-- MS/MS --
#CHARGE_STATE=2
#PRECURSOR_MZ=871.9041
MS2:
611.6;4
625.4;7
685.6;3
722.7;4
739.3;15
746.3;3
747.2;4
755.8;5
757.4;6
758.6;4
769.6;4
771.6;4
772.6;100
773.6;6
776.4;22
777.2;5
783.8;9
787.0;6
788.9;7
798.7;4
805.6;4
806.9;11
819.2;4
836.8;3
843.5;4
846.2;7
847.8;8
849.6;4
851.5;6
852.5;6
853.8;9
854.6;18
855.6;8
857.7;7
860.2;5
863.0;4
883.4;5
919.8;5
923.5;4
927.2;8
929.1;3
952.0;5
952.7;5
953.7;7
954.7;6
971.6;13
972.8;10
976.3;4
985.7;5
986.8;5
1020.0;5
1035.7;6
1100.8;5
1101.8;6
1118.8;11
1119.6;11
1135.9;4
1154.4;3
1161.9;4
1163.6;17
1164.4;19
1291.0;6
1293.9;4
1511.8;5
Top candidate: TFPTYFDVFSSM(+15.99)ATL [low]
Annotated peaks:
ion	m/z
y7	772.6
b7-H2O	854.6
b6-H2O or y13-H2O^2	739.3
b8	971.6
b9	1118.8
b7-H2O isotope	855.6
y6	625.4
b8-H2O	953.7
y7 isotope	773.6
b6	757.4
b9-H2O	1100.8

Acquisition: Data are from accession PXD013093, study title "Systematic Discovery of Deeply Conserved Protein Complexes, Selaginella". In terms of species, the sample is from Selaginella moellendorffii. Protein digestion was performed with trypsin. The measurements were made on Orbitrap Fusion Lumos. Fragment tolerance: 0.5 m/z.